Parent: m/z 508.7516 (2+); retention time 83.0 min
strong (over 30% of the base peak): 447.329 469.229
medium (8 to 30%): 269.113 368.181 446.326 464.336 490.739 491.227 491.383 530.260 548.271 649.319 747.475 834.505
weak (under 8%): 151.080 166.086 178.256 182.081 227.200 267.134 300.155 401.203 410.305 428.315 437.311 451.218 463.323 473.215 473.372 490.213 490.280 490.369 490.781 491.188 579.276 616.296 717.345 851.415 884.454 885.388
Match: DALTFTTTF (prob. 0.99)
Chemical formula: C47H69N9O16
Calculated mass: 1015.4862 Da
Share of listed intensity explained: 36%
From protein: Anillin (ANLN, Q9NQW6)
Residues: 858-866
Precursor neutral mass: 1015.489 Da
Labelled peaks:
166.086 → y1
267.134 → y2
300.155 → b3
368.181 → y3
401.203 → b4
451.218 → y4-H2O
469.229 → y4
530.260 → b5-H2O
548.271 → b5
616.296 → y5
649.319 → b6
717.345 → y6
851.415 → b8

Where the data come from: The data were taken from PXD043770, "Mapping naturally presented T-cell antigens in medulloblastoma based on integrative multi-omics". The sample is from Homo sapiens. Recorded for this sample: material: brain tumor tissue; clinical group: medulloblastoma; extract: HLA class I immunoprecipitation (W6/32). Enzyme field: none; sample not digested. How were the spectra acquired? On Orbitrap Fusion Lumos, using CID.